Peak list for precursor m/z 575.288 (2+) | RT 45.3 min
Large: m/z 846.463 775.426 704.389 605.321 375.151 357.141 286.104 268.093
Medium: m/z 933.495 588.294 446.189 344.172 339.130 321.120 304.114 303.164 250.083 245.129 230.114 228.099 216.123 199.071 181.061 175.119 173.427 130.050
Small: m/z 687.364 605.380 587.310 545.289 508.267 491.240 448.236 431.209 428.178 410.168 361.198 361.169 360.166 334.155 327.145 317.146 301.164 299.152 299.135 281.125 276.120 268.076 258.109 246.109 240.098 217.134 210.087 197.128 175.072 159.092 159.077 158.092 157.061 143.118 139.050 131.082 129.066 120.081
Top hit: [Acetyl]-SSSAAVPFWR
Probability correct: 99%
Lower-ranked matches: n/a
Modifications: acetylation on the N-terminus
Formula: C53H76N14O15
Intensity explained: 79%
Protein match: ATP synthase subunit epsilon, mitochondrial (BVRB_5g105720, A0A0J8CI46)
Residues: 2-11
Order not fixed by the main ion series: none
Peak annotations: 605.321 (y4), 775.426 (y6), 357.141 (b4-H2O), 286.104 (b3-H2O), 375.151 (b4), 704.389 (y5), 846.463 (y7), 588.294 (y4-NH3), 446.189 (b5), 175.119 (y1), 344.172 (y2-NH3), 199.071 (b2-H2O), 130.050 (b1), 933.495 (y8), 304.114 (b3), 245.129 (internal-PF), 230.114 (internal-SAA), 228.099 (internal-SSA-H2O), 361.198 (y2), 317.146 (internal-SSAA), 431.209 (internal-PFW), 159.077 (internal-SA), 157.061 (internal-SS-H2O), 491.240 (y3-NH3), 428.178 (b5-H2O), 508.267 (y3), 120.081 (Imm-F), 217.134 (internal-PF-CO), 159.092 (Imm-W), 587.310 (y4-H2O), 246.109 (internal-SSA), 334.155 (internal-FW), 175.072 (internal-SS), 687.364 (y5-NH3), 197.128 (internal-VP), 158.092 (y1-NH3), 131.082 (internal-SA-CO), 276.120 (a3)

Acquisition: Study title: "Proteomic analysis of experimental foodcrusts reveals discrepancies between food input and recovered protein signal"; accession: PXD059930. Digestion was done with trypsin. Instrument and fragmentation method: Orbitrap Fusion, HCD.